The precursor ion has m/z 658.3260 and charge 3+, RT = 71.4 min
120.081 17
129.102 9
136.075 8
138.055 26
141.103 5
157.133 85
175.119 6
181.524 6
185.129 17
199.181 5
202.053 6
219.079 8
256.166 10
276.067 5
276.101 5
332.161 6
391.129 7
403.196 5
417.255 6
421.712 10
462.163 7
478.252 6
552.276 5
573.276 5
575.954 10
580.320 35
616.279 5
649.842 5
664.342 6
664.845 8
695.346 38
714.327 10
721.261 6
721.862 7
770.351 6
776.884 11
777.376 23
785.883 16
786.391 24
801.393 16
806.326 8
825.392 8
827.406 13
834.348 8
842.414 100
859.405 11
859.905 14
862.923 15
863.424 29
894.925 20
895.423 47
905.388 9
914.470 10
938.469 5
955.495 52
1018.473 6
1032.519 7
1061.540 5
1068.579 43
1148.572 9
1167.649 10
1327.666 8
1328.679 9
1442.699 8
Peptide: AIAM[Oxidation]QDC[Carbamidomethyl]VLIFDYNRK
Est. probability: 0.99
Alternatives: none in contention
Mods: oxidation on M4 and carbamidomethylation on C7
Elemental formula: C86H137N23O26S2
Calculated monoisotopic mass: 1971.9547 Da
Bond coverage: 12 of 15
Protein's organism: Pisum sativum
Measured neutral mass: 1971.956 Da
Residues whose order the peaks leave open: A1-I2, N14-K16
Assigned peaks:
842.41  y6
157.13  a2
955.50  y7
1068.58  y8
695.35  y5
580.32  y4
863.42  y14-CH4SO^2 M+1
786.39  y12^2 M+1
777.38  y12-NH3^2
894.93  y14^2
185.13  b2
120.08  imm F
785.88  y12^2
862.92  y14-CH4SO^2
859.91  y13^2 M+1
827.41  y13-CH4SO^2
859.41  y13^2
776.88  y12-H2O^2
256.17  b3
1167.65  y9
421.71  y6^2
129.10  y1-H2O
1328.68  y10 M+1
905.39  b8
825.39  y6-NH3
1327.67  y10
219.08  internal AM[Oxidation]
664.85  y10^2 M+1
136.08  imm Y
806.33  b7
1442.70  y11
721.86  y11^2
462.16  internal AM[Oxidation]QD
391.13  internal M[Oxidation]QD
417.26  y3
478.25  y7^2
664.34  y10^2
332.16  internal IAM[Oxidation]
1018.47  b9
403.20  b4
276.10  internal M[Oxidation]Q
938.47  y7-NH3
573.28  y13^3

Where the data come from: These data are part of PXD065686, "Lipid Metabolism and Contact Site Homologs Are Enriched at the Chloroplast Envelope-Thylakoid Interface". Organism: Lathyrus oleraceus. Sample conditions: material: chloroplast membrane fraction; extract: sucrose gradient membrane fraction, in-gel tryptic digest. Enzyme used for proteolysis: trypsin. Data acquired on Orbitrap Eclipse.